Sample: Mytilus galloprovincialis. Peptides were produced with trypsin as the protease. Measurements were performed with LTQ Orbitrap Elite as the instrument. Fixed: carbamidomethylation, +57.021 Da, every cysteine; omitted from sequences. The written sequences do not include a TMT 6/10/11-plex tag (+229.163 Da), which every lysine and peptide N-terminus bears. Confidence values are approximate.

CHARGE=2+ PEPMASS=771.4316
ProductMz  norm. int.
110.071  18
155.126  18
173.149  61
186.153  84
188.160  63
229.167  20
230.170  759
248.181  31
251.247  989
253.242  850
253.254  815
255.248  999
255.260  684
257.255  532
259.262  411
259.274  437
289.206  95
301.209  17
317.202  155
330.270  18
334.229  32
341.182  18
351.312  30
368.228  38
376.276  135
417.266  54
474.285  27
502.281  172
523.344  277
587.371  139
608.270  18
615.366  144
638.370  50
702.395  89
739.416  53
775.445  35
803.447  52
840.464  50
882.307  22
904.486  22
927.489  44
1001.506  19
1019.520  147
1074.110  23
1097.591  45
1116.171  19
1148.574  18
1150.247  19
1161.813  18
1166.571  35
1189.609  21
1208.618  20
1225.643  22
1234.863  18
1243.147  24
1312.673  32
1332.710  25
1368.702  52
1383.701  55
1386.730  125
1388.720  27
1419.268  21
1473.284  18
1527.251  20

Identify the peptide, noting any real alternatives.
SQGLSTTDFK
Confidence: confident, 99%

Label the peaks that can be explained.
376.276 y1, 523.344 y2, 638.370 y3, 739.416 y4, 840.464 y5, 927.489 y6, 1097.591 y8, 1225.643 y9, 317.202 b1, 502.281 b3, 615.366 b4, 702.395 b5, 803.447 b6, 904.486 b7, 1019.520 b8, 1166.571 b9, 1208.618 y9-NH3, 1001.506 b8-H2O, 1148.574 b9-H2O, 289.206 a1, 417.266 a2, 474.285 a3, 587.371 a4, 775.445 a6, 230.170 cleaved tag

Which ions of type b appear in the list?
b1, b3, b4, b5, b6, b7, b8 and b9.

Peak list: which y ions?
y1, y2, y3, y4, y5, y6, y8 and y9.